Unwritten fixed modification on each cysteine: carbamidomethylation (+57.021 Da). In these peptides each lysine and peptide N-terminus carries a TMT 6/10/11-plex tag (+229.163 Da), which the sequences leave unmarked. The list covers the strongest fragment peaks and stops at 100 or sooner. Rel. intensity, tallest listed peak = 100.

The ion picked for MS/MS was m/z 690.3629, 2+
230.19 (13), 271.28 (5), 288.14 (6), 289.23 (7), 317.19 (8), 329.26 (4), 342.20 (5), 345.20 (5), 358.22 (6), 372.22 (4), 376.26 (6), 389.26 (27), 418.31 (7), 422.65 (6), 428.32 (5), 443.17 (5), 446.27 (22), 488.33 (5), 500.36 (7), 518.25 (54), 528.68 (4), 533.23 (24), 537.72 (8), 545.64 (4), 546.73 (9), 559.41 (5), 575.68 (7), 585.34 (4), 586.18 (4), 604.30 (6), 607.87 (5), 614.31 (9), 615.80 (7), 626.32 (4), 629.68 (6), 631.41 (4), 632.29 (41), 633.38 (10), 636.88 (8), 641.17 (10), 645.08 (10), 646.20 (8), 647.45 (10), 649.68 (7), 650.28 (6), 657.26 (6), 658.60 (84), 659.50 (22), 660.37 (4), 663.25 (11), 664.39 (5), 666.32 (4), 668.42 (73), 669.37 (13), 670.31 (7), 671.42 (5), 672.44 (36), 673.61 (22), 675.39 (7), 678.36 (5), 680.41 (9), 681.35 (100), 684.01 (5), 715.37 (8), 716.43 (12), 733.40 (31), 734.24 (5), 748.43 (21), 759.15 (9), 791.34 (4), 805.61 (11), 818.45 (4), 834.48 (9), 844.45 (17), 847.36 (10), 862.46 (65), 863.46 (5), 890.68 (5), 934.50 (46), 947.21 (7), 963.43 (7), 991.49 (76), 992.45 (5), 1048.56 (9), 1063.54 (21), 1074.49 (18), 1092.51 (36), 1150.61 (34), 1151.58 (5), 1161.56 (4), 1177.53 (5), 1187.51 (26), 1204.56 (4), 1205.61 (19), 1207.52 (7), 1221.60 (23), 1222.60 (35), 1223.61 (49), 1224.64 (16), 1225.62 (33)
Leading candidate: SESVTEETLR (0.99)
Mods: only the fixed ones; Formula: C54[13C]4H99N14[15N]O23; Explained intensity: 48%; Backbone bonds with an ion: 9 of 9; Observed mass: 1378.711 Da; Peptide ends: one end was not made by the enzyme
Marked peaks:
mz,ion
271.28,y2-NH3
288.14,y2
289.23,a1
317.19,b1
372.22,y3-NH3
389.26,y3
418.31,a2
428.32,b2-H2O
446.27,b2
500.36,y4-H2O
518.25,y4
533.23,b3
604.30,a4
614.31,b4-H2O
632.29,b4
633.38,b4 13C
647.45,y5
681.35,prec-H2O++
715.37,b5-H2O
733.40,b5
734.24,b5 13C
748.43,y6
834.48,a6
844.45,b6-H2O
847.36,y7
862.46,b6
863.46,b6 13C
934.50,y8
991.49,b7
992.45,b7 13C
1063.54,y9
1074.49,b8-H2O
1092.51,b8
1205.61,b9

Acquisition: Species sampled: Rattus norvegicus. Digestion was done with trypsin. Instrument: Orbitrap Fusion Lumos (fragmentation by CID). Low-resolution MS/MS; allow 0.5 m/z on fragment masses.